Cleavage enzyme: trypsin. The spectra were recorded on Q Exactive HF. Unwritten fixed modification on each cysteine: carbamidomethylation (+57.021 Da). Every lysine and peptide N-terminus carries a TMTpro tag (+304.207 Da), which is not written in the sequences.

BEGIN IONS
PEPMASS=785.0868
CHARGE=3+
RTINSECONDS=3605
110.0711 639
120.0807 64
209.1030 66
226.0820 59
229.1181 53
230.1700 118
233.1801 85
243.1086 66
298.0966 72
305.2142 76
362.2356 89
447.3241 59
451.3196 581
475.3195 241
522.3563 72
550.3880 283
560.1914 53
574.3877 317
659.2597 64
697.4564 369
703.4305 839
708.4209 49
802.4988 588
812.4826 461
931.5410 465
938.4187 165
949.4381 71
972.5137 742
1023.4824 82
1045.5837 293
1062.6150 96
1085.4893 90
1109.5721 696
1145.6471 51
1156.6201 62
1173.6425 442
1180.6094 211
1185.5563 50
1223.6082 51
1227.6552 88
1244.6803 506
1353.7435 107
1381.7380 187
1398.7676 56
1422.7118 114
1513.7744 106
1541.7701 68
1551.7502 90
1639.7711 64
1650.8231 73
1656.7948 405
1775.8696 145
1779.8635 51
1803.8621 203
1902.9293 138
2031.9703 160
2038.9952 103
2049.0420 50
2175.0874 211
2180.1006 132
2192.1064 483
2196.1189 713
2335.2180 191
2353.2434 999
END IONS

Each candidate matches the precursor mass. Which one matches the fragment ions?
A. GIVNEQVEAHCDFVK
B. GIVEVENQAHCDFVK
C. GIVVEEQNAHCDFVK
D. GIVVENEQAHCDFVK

Best fit: B
The number of matched b and y ions is 18 for A, 25 for B, 22 for C and 21 for D.

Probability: 99%
Fragment annotation: 451.32 y1; 550.39 y2; 697.46 y3; 812.48 y4; 972.51 y5; 1109.57 y6; 1180.61 y7; 1422.71 y9; 1551.75 y10; 1650.82 y11; 1779.86 y12; 362.24 b1; 475.32 b2; 574.39 b3; 703.43 b4; 802.50 b5; 931.54 b6; 1045.58 b7; 1173.64 b8; 1244.68 b9; 1381.74 b10; 1541.77 b11; 1656.79 b12; 1803.86 b13; 1902.93 b14; 1156.62 b8-NH3; 1227.66 b9-NH3; 1639.77 b12-NH3; 447.32 a2; 1145.65 a8; 1353.74 a10; 1513.77 a11; 1775.87 a13; 2353.24 precursor; 209.10 internal-AH; 229.12 internal-VE; 243.11 internal-NQ; 298.10 internal-HC; 560.19 internal-HCDF; 110.07 imm(H); 120.08 imm(F); 305.21 whole tag